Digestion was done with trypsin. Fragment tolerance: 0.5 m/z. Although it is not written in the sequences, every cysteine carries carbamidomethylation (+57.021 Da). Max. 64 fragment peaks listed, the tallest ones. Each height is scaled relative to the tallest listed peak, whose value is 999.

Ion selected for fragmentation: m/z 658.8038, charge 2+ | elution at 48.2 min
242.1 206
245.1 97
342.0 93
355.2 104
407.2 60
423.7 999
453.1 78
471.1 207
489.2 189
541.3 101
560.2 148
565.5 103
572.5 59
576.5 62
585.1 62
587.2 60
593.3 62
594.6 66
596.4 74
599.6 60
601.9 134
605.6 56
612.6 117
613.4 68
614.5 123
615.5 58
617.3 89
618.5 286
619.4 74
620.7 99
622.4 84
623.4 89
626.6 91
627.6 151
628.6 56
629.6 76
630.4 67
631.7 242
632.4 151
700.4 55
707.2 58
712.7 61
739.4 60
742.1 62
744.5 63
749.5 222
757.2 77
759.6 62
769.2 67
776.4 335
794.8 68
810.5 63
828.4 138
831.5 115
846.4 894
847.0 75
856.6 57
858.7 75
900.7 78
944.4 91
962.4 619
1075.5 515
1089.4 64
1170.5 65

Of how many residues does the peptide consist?
12 residues.

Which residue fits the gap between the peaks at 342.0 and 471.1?
Gap: 129.1 | Match: glutamate (E) | Residue mass: 129.0

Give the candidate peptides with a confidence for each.
(pyro)-QDDEPPSSAFIK (99%)

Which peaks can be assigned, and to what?
407.2: y(3) +FIK, 565.5: y(5) +SA, 749.5: y(7) +PS, 846.4: y(8) +P, 423.7: y(8) 2+, 342.0: b(3) +(pyro)-QDD, 471.1: b(4) +E, 1170.5: b(11), 242.1: y(2)-H2O, 828.4: y(8)-H2O, 453.1: b(4)-H2O

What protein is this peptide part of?
Small ribosomal subunit protein uS15m (Mrps15, Q9DC71, Mus musculus), residues 63 to 74.

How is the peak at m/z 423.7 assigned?
The ion at m/z 423.7 is y(8) 2+, corresponding to the last 8 residues (PPSSAFIK), charge 2+.

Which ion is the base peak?
At m/z 423.7: y(8) 2+, corresponding to the last 8 residues (PPSSAFIK), charge 2+.

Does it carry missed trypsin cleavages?
Count: 0.